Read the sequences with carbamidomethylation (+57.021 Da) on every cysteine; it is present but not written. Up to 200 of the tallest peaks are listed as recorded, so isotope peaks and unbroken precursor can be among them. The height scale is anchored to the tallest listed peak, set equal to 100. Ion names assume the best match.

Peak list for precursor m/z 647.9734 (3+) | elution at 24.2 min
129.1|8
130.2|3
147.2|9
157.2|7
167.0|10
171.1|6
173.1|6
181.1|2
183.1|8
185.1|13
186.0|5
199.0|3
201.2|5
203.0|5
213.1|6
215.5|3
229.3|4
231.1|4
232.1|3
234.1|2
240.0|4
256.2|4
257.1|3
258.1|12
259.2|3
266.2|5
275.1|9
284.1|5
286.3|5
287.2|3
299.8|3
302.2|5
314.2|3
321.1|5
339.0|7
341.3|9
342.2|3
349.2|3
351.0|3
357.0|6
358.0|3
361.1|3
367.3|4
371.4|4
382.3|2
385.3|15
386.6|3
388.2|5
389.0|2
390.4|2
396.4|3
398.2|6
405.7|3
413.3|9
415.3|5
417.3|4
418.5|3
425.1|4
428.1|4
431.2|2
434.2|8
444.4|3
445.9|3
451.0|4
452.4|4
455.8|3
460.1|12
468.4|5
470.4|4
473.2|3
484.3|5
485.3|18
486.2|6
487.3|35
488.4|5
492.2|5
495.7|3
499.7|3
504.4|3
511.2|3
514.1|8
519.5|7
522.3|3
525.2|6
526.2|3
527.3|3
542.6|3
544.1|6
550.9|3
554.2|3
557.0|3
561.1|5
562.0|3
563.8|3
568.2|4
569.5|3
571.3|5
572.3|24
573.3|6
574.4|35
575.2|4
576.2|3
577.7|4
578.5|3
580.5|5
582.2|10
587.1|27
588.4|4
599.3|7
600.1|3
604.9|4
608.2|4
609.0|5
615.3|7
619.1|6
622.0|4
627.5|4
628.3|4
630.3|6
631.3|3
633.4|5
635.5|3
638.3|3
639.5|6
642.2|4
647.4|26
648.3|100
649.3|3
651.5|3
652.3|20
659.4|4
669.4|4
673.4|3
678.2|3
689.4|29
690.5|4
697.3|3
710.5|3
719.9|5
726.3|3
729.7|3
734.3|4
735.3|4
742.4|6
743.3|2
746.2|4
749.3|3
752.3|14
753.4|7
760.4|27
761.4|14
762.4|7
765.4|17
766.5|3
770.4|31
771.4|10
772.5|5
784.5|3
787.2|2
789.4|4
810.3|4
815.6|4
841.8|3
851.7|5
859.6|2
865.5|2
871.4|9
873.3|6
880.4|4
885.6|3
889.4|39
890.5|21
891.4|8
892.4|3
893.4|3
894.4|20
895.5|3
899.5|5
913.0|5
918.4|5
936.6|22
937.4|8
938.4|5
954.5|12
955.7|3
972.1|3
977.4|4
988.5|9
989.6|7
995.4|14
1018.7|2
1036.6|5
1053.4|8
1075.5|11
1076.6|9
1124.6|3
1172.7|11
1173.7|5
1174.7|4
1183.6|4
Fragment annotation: 147.2 = y1+ +K, 275.1 = y2+ +Q, 487.3 = y4+ +PD, 574.4 = y5+ +S, 689.4 = y6+ +D, 760.4 = y7+ +A, 889.4 = y8+ +E, 988.5 = y9+ +V, 1075.5 = y10+ +S, 1172.7 = y11+ +P, 587.1 = y11++, 185.1 = b2+ +SP, 286.3 = b3+ +T, 485.3 = b5+ +AQ, 572.3 = b6+ +S, 669.4 = b7+ +P, 770.4 = b8+ +T, 434.2 = b9++ +P, 954.5 = b10+ +S, 527.3 = b11++ +V, 627.5 = b13++ +EA, 258.1 = a3+ or y2-NH3+, 486.2 = b5+ isotope, 488.4 = y4+ isotope, 573.3 = b6+ isotope, 575.2 = y5+ isotope, 690.5 = y6+ isotope, 761.4 = y7+ isotope, 771.4 = b8+ isotope, 890.5 = y8+ isotope, 989.6 = y9+ isotope, 1076.6 = y10+ isotope, 1173.7 = y11+ isotope
Plausible peptides:
1. SPTAQSPTPSVEADSPDQK: near certain, 98%
Mods: none | Elemental formula: C80H128N22O34 | Calculated mass: 1940.8963 Da | Precursor mass error: +1.1 ppm | Matched intensity: 34% | From protein: GRAM domain-containing protein 2B (GRAMD2B, Q96HH9) | Location: 44-62

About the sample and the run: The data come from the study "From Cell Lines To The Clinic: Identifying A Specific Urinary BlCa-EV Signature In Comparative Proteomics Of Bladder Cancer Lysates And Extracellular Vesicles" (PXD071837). The sample was prepared from Homo sapiens. Proteolytic enzyme: trypsin. The measurements used Orbitrap Eclipse as the mass spectrometer and HCD for fragmentation. MS2 resolution: low (0.5 m/z tolerance).